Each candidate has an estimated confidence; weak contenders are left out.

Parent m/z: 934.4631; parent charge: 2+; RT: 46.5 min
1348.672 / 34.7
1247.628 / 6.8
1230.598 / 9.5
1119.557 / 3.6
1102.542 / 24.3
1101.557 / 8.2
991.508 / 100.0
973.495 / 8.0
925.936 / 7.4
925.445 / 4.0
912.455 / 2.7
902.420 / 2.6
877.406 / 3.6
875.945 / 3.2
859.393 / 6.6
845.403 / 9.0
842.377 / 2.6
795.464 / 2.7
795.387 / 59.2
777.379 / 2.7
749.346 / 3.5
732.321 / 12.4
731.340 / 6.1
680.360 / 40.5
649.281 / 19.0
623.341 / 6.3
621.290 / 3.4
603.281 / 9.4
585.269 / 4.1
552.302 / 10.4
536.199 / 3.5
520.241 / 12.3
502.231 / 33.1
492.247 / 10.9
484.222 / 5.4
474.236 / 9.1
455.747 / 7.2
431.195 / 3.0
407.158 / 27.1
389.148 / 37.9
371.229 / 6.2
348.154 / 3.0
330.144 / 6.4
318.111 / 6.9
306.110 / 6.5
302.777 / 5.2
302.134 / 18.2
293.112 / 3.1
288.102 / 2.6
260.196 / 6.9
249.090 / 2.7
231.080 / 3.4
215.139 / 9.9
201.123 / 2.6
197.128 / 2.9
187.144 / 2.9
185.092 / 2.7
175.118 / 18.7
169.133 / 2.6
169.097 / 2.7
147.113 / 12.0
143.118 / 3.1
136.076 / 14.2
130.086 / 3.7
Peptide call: ASM[Oxidation]TITQQPVN[Deamidated]GAYEIK, probability 0.99
Molecular formula: C80H130N20O29S; Monoisotopic mass: 1866.9033 Da; Precursor mass error: +4.5 ppm; Bond coverage: 12 of 16; Observed mass: 1866.912 Da
Assigned peaks:
147.113  y1
260.196  y2
552.302  y4
623.341  y5
680.360  y6
795.387  y7
991.508  y9
1119.557  y10
1247.628  y11
1348.672  y12
306.110  b3
407.158  b4
520.241  b5
621.290  b6
749.346  b7
877.406  b8
130.086  y1-NH3
371.229  y3-H2O
777.379  y7-H2O
973.495  y9-H2O
1101.557  y10-H2O
1102.542  y10-NH3
1230.598  y11-NH3
288.102  b3-H2O
389.148  b4-H2O
502.231  b5-H2O
603.281  b6-H2O
731.340  b7-H2O
732.321  b7-NH3
859.393  b8-H2O
492.247  a5
925.445  precursor-H2O 2+
925.936  precursor-NH3 2+
169.133  internal PV-CO
187.144  internal TI-CO
197.128  internal PV
215.139  internal TI
231.080  internal M[Oxidation]T-H2O
249.090  internal M[Oxidation]T
293.112  internal YE
136.076  Imm-Y

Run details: Enzyme: trypsin. Note that the instrument was Q Exactive.